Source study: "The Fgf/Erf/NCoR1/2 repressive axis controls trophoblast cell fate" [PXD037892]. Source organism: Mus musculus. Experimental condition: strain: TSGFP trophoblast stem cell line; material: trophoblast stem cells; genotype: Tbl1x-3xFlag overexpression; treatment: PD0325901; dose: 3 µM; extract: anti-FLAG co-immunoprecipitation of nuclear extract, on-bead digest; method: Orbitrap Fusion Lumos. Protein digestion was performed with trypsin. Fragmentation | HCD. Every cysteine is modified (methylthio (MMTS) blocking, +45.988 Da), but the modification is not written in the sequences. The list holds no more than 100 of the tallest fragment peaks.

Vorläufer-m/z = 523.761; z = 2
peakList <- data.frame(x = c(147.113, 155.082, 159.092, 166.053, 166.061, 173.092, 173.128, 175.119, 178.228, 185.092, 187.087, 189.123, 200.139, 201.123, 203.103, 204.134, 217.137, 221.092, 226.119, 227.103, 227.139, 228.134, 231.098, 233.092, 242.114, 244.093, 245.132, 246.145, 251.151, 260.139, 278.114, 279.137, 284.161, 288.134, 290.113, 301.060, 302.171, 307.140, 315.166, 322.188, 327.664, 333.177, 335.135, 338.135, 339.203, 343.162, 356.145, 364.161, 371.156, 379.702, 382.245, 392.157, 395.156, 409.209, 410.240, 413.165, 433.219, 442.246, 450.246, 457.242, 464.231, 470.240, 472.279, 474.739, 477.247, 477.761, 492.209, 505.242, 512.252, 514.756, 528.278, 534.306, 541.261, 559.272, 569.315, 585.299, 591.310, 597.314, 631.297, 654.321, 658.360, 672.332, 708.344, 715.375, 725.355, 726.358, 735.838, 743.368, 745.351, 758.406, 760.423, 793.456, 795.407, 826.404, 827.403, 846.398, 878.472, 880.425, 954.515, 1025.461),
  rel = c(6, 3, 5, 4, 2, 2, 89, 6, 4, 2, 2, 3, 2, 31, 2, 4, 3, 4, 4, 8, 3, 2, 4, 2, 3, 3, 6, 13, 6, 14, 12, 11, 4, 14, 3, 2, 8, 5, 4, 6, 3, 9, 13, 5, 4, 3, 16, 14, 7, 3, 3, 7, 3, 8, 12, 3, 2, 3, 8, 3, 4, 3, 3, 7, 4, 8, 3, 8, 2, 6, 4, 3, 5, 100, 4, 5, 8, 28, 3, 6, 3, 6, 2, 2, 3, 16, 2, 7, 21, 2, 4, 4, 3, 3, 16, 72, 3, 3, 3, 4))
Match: TVTWPEEGK (near certain)
Chemical formula: C47H71N11O16; Cleavages seen: 7 of 8; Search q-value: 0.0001; Measured neutral mass: 1045.507 Da; Stretches of unproven order: T1-V2
Explained peaks: 147.11 -> y1; 159.09 -> Imm-W; 173.13 -> a2; 201.12 -> b2; 204.13 -> y2; 227.10 -> int. PE; 260.14 -> int. TW-CO; 284.16 -> b3-H2O; 288.13 -> int. TW; 302.17 -> b3; 315.17 -> y3-H2O; 333.18 -> y3; 338.14 -> int. PEE-H2O; 356.15 -> int. PEE; 413.17 -> int. PEEG; 464.23 -> y8-H2O(2+); 470.24 -> b4-H2O; 514.76 -> parent-H2O(2+); 541.26 -> y5-H2O; 559.27 -> y5; 585.30 -> b5; 745.35 -> y6; 846.40 -> y7